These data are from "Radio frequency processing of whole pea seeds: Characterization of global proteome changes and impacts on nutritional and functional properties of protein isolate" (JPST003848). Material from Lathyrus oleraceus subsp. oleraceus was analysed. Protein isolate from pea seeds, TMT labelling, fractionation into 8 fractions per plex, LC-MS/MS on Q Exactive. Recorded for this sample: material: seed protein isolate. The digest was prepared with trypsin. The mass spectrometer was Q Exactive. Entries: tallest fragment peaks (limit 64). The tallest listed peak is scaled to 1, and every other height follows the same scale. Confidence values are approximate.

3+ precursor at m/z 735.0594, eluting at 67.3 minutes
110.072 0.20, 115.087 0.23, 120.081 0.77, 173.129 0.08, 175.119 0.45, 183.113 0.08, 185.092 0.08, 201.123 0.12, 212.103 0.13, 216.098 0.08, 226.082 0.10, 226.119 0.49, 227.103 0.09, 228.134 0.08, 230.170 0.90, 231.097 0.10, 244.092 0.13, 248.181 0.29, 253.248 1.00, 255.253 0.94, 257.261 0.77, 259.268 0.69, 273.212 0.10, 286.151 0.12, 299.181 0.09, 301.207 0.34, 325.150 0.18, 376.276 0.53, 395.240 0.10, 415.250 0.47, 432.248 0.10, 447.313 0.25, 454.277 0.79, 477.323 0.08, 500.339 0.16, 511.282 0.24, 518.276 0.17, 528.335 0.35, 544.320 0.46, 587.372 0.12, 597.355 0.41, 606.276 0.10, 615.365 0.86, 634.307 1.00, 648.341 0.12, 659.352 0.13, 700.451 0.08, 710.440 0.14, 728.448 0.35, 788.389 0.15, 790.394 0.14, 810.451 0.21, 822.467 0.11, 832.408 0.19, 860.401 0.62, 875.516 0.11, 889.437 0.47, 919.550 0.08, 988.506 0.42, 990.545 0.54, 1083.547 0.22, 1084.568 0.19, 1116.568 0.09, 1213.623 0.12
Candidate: (+229.16)-ANLSIFDPQVTEDQIQR
Match probability: 0.99
Competing matches: none found
Modifications: a TMT 6/10/11-plex tag on the N-terminus
Elemental formula: C93[13C]4H156N25[15N]O32
Theoretical neutral mass: 2202.1484 Da
Error: +3.6 ppm
Explained intensity: 42%
Bonds covered: 14 of 16
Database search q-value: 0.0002
Protein match: UDP-glucose 6-dehydrogenase (KIW84_036069, A0A9D4Y3M5)
Protein positions: 358-374
Organism: Pisum sativum
Ions assigned: 175.119: y1 | 544.320: y4 | 659.352: y5 | 788.389: y6 | 889.437: y7 | 988.506: y8 | 1116.568: y9 | 1213.623: y10 | 301.207: b1 | 415.250: b2 | 528.335: b3 | 615.365: b4 | 728.448: b5 | 875.516: b6 | 990.545: b7 | 286.151: y2-NH3 | 597.355: b4-H2O | 710.440: b5-H2O | 273.212: a1 | 500.339: a3 | 587.372: a4 | 700.451: a5 | 120.081: imm F | 230.170: whole tag